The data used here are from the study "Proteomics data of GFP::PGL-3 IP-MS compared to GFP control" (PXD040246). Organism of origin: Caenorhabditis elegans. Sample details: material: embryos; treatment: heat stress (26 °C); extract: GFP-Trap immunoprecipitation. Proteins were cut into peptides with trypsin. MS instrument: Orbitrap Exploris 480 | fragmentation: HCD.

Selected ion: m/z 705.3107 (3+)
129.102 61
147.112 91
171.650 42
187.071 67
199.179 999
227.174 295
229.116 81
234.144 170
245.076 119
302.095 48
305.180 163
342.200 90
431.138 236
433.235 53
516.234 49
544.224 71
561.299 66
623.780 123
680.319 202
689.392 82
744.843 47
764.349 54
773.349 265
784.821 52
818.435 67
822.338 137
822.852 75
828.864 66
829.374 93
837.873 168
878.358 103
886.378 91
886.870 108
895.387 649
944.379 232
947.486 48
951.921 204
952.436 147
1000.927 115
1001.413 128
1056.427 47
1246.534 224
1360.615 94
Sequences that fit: {"ILDEGEIDS[Phospho]DEEKQQASK": "95%"}
Modified residues: phosphorylation on S9
Elemental formula: C83H137N22O40P
Calculated mass: 2112.9100 Da
Precursor mass error: +0.1 ppm
Bonds covered: 12 of 17
Organism: Caenorhabditis elegans
Neutral mass: 2112.910 Da
Order not shown by the fragments: G5-D10
Fragment matches:
147.112: y1
234.144: y2
305.180: y3
433.235: y4
561.299: y5
689.392: y6
818.435: y7
947.486: y8
822.338: y14²⁺
886.870: y15²⁺
944.379: y16²⁺
1000.927: y17²⁺
227.174: b2
342.200: b3
129.102: y1-H2O
1246.534: y11-H3PO4
623.780: y11-H3PO4²⁺
680.319: y12-H3PO4²⁺
744.843: y13-H3PO4²⁺
784.821: y13-H2O²⁺
773.349: y14-H3PO4²⁺
837.873: y15-H3PO4²⁺
878.358: y15-NH3²⁺
895.387: y16-H3PO4²⁺
951.921: y17-H3PO4²⁺
199.179: a2
187.071: internal EG
229.116: internal LD
245.076: internal DE
302.095: internal DEG
431.138: internal DEGE